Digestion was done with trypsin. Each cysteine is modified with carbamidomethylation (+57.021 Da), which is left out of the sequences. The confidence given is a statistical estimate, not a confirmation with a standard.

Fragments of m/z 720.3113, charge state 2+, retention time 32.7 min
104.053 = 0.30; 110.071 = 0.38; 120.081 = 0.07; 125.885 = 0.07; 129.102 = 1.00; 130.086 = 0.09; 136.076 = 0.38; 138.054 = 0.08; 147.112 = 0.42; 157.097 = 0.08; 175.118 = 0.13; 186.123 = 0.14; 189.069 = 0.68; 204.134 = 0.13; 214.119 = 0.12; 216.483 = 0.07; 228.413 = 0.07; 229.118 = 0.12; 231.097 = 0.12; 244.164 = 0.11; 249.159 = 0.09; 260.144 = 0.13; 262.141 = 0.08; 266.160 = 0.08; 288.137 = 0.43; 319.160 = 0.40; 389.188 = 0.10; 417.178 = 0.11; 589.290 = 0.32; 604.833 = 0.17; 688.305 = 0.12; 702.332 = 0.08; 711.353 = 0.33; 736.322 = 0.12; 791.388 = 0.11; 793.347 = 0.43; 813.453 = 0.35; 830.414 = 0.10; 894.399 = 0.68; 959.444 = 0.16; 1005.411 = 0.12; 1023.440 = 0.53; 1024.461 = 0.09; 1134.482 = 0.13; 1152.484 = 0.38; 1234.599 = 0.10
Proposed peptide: MGVEETGM(ox)GNVGDK
Probability: 99%
Also possible: -
Modified residues: oxidation on M8
Formula: C56H94N16O24S2
Calculated monoisotopic mass: 1438.6068 Da
Explained intensity: 68%
Bond coverage: 10 of 13
Residues the ladder does not order: M1-G2, G9-V11
Peak assignments:
104.05  imm. M
129.10  y1-H2O
130.09  y1-NH3
147.11  y1
157.10  internal GV
186.12  internal NV-CO
189.07  b2
214.12  internal NV
229.12  internal VE
231.10  internal ET
260.14  a3
262.14  y2
288.14  b3
319.16  y3
417.18  b4
589.29  y6
736.32  y7
793.35  y8
894.40  y9
959.44  y10-CH4SO
1023.44  y10
1134.48  y11-H2O
1152.48  y11